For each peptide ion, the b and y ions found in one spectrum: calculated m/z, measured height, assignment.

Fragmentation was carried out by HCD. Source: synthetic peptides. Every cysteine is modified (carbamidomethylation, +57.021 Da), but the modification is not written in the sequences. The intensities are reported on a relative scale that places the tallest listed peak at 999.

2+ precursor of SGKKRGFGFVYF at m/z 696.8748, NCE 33
145.061	19	b2
166.086	165	y1
273.156	15	b3
329.150	498	y2
381.224	11	b7++
409.735	34	b8++
483.269	495	b9++
532.804	999	b10++
557.352	37	b5
614.335	524	b11++
624.848	17	y10++
761.442	51	b7
818.463	58	b8
965.532	255	b9
992.499	39	y8
1064.600	392	b10
1120.594	47	y9
1227.663	49	b11

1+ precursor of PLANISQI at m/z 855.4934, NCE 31
211.144	237	b2
260.160	50	y2
282.181	292	b3
347.193	75	y3
396.224	999	b4
460.277	9	y4
509.308	441	b5
574.320	23	y5
596.340	119	b6
645.357	18	y6
724.399	105	b7

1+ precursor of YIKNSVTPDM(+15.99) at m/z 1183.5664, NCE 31
166.053	168	y1
277.155	151	b2
281.080	146	y2
378.133	999	y3
405.250	117	b3
479.181	708	y4
519.293	468	b4
606.325	237	b5
705.393	510	b6
806.441	959	b7
907.419	223	y8
1018.520	141	b9

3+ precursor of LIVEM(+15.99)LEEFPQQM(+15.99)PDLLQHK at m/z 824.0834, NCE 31
147.113	144	y1
227.175	776	b2
284.172	230	y2
326.244	110	b3
412.230	133	y3
425.743	129	y7++
455.286	34	b4
499.260	103	y8++
525.314	124	y4
602.322	55	b5
638.398	256	y5
675.845	602	y11++
715.406	54	b6
749.380	178	y12++
753.425	37	y6
850.478	999	y7
878.422	91	y14++
973.491	127	b8
997.514	250	y8
1008.482	117	y16++
1073.003	49	y17++
1120.559	120	b9
1122.537	46	y18++
1125.572	43	y9
1350.683	439	y11
1497.752	54	y12

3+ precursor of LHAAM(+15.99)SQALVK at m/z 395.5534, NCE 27
147.113	642	y1
246.181	411	y2
251.150	579	b2
270.634	211	b5++
314.150	215	b6++
322.187	260	b3
359.265	203	y3
393.224	726	b4
430.302	999	y4
540.260	406	b5
645.393	198	y6

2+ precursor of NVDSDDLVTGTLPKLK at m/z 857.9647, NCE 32
147.113	233	y1
214.119	494	b2
260.197	81	y2
329.146	191	b3
485.345	895	y4
598.429	67	y5
646.231	87	b6
751.409	201	y14++
756.498	344	y7
759.316	181	b7
857.545	999	y8
956.614	535	y9
1069.698	283	y10
1184.725	206	y11
1299.752	199	y12
1386.784	238	y13
1501.811	639	y14